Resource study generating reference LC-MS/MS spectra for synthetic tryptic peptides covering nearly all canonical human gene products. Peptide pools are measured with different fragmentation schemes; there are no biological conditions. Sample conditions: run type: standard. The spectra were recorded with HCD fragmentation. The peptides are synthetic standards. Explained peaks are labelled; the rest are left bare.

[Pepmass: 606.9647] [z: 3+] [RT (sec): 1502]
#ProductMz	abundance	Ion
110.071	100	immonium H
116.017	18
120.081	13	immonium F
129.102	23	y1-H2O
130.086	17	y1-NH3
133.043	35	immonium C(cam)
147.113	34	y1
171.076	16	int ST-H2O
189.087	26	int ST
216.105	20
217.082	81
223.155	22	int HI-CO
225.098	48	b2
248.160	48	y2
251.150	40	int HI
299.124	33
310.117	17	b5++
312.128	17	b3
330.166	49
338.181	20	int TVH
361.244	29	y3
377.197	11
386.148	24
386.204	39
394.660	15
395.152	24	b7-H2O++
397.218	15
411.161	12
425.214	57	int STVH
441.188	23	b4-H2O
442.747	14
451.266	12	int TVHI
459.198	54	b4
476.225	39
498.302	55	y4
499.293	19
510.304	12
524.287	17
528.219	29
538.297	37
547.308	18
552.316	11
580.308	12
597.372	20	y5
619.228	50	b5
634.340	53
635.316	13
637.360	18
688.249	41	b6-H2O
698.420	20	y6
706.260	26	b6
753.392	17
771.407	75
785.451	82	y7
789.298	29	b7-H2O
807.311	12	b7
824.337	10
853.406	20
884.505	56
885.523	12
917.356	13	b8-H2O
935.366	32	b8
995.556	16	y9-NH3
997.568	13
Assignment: HSSFC(+57.02)STQVSTVHITK - very high, 99%
PTMs: carbamidomethylation on C5
Molecular formula: C77H123N23O26S
Observed mass: 1817.872 Da